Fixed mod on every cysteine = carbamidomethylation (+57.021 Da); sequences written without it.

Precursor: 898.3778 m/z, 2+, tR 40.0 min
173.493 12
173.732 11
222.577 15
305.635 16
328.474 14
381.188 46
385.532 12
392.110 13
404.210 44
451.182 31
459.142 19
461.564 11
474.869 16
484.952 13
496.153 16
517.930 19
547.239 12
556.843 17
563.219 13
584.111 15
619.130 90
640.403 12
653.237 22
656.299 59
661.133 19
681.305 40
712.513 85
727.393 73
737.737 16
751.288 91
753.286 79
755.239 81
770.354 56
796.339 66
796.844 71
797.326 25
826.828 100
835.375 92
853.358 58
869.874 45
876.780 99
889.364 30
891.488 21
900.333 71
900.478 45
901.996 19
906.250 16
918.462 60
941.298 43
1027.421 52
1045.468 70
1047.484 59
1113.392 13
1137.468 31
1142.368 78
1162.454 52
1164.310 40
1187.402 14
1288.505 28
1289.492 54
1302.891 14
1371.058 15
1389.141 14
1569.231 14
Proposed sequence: GFGFVY[+79.9663]FQNHDAADK
Certainty: very high
PTMs: phosphorylation on Y6
Formula: C80H107N20O26P
Calculated monoisotopic mass: 1794.7403 Da
Precursor error: +0.4 ppm
Explained intensity: 22%
Cleavages seen: 7 of 14
From protein: Heterogeneous nuclear ribonucleoprotein A0 (HNRNPA0, Q13151)
Protein positions: 140-154
Organism: Homo sapiens
Neutral mass: 1794.741 Da
Order not fixed by the main ion series: G3-V5, F7-Q8, H10-D11, A12-K15
Matched peaks: 751.288 b6, 796.844 y13++ isotope, 1045.468 y9, 796.339 y13++, 656.299 y6, 770.354 y7, 869.874 y14++, 404.210 y4, 889.364 precursor-H2O++, 1288.505 y10

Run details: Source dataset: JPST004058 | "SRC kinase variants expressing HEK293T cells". The sample material stems from Homo sapiens. Sample conditions: strain: HEK293T; material: cell lysate; extract: TiO2 phosphopeptide enrichment. For digestion, trypsin was used.